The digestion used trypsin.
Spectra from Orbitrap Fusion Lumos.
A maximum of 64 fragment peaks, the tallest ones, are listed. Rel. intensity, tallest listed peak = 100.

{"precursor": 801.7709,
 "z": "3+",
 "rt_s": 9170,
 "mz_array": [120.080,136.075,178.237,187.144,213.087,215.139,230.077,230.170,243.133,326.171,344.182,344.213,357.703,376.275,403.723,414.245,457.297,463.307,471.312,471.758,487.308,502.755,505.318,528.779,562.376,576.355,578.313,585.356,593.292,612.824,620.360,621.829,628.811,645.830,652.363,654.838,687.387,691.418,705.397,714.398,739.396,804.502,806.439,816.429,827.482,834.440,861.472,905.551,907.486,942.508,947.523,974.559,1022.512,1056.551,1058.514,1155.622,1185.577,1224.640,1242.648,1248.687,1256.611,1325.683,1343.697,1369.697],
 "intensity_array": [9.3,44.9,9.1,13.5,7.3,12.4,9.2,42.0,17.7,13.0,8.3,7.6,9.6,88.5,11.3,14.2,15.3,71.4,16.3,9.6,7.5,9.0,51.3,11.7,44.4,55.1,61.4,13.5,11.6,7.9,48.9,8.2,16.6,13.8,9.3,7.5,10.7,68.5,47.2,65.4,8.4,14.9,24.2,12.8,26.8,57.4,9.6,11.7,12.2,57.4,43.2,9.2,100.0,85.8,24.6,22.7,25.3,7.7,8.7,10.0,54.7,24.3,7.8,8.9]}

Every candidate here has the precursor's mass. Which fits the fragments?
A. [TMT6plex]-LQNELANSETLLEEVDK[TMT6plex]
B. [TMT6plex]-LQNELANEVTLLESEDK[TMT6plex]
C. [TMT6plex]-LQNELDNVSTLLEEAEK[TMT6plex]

C, that is, [TMT6plex]-LQNELDNVSTLLEEAEK[TMT6plex]. Number of matched b and y ions: 5 for A, 5 for B and 16 for C.

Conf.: near certain, 99%
Marked peaks: 187.144 [TL-28 internal] | 215.139 [TL internal] | 230.077 [DN internal] | 230.170 [whole tag] | 243.133 [EL internal] | 376.275 [y1] | 471.312 [b2] | 487.308 [y2-18] | 505.318 [y2] | 576.355 [y3] | 585.356 [b3] | 687.387 [y4-18] | 705.397 [y4] | 714.398 [b4] | 816.429 [y5-18] | 827.482 [b5] | 834.440 [y5] | 942.508 [b6] | 947.523 [y6] | 1022.512 [y16-17(2+)] | 1056.551 [b7] | 1155.622 [b8] | 1224.640 [b9-18] | 1242.648 [b9] | 1248.687 [y9] | 1325.683 [b10-18] | 1343.697 [b10]